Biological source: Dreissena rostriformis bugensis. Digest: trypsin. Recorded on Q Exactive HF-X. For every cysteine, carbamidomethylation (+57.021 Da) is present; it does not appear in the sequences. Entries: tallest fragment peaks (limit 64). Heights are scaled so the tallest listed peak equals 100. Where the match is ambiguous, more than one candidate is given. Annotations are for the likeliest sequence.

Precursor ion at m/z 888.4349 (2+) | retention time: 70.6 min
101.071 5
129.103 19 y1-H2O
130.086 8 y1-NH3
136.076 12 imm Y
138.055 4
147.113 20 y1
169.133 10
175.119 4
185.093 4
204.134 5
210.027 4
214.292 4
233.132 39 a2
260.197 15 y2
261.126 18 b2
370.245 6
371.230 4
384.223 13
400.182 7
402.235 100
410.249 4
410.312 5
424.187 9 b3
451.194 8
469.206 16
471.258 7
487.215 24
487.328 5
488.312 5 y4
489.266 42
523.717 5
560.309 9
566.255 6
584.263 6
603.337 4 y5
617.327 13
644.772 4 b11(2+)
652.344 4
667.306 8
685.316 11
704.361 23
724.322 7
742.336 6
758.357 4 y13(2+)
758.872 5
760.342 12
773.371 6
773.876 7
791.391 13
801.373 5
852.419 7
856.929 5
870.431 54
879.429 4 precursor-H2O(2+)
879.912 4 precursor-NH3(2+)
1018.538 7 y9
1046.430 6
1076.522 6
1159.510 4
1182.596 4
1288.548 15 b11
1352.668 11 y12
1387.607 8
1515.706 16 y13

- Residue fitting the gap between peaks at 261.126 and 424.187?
  A difference of 163.061 is observed; it matches tyrosine (Y), residue mass 163.063.

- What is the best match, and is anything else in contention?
  M(ox)IYGNYETGKDDLIK
Match probability: 90%

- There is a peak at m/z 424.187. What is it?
  The peak at m/z 424.187 is the ion b3, which here means the first 3 residues (MIY), charge 1+.